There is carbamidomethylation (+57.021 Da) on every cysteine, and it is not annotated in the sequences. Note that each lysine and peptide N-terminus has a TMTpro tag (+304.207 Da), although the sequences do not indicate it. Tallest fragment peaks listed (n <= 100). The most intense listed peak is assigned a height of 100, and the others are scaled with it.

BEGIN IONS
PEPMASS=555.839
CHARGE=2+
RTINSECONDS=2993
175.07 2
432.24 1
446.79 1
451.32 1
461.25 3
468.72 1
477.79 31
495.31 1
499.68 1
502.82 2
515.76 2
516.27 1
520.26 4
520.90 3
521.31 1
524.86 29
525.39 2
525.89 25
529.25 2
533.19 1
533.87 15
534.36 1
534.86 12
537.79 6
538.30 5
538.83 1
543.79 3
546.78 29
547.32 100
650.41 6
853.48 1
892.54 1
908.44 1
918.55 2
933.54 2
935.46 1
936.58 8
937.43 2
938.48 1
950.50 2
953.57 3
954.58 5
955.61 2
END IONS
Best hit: RGLFGTR, probability 0.80
Neutral mass: 1109.663 Da
Fragment ions: 546.78 is parent-H2O²⁺; 936.58 is b6; 650.41 is y6; 461.25 is b1; 937.43 is b6+i; 175.07 is y1

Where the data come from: The sample was sourced from Streptomyces formicae. Protease: trypsin. Precursors were fragmented using CID; instrument: Orbitrap Eclipse. MS2 resolution: low (0.5 m/z tolerance).